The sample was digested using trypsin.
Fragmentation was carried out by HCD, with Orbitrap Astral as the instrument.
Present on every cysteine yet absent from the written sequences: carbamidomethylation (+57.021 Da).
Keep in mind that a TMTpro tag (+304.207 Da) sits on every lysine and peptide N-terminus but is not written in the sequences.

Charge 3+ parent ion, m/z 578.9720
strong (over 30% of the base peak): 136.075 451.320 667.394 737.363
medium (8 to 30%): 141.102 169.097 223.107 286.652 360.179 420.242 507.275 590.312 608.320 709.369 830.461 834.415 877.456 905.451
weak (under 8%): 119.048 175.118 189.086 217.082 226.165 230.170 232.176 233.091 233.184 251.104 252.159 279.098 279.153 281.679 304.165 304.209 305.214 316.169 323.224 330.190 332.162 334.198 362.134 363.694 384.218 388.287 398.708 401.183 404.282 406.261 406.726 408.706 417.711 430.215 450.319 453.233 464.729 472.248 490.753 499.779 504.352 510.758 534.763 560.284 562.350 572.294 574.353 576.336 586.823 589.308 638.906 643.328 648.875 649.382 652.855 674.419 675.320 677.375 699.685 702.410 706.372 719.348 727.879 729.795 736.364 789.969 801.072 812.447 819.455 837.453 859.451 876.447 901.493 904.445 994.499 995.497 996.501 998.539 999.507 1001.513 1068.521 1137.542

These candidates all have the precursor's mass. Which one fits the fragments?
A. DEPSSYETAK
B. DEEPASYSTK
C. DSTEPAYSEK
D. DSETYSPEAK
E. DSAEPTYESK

Option C, DSTEPAYSEK. The number of matched b and y ions is 3 for A, 3 for B, 15 for C, 7 for D and 9 for E.

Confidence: very high
Explained peaks:
ion	m/z
y1	451.320
y1^2+	226.165
y3	667.394
y3^2+	334.198
y4	830.461
y5	901.493
y6	998.539
y6^2+	499.779
b1	420.242
b2	507.275
b3	608.320
b4	737.363
b5	834.415
b6	905.451
b7	1068.521
y2-H2O	562.350
y2-H2O^2+	281.679
y3-H2O	649.382
y4-H2O	812.447
y4-H2O^2+	406.726
b3-H2O	590.312
b4-H2O	719.348
b8-H2O	1137.542
a4	709.369
a6	877.456
int(PA-CO)	141.102
int(PA)	169.097
int(ST)	189.086
int(SE)	217.082
int(YS-CO)	223.107
int(YS-H2O)	233.091
int(YS)	251.104
int(PAY)	332.162
Imm-Y	136.075
whole tag	305.214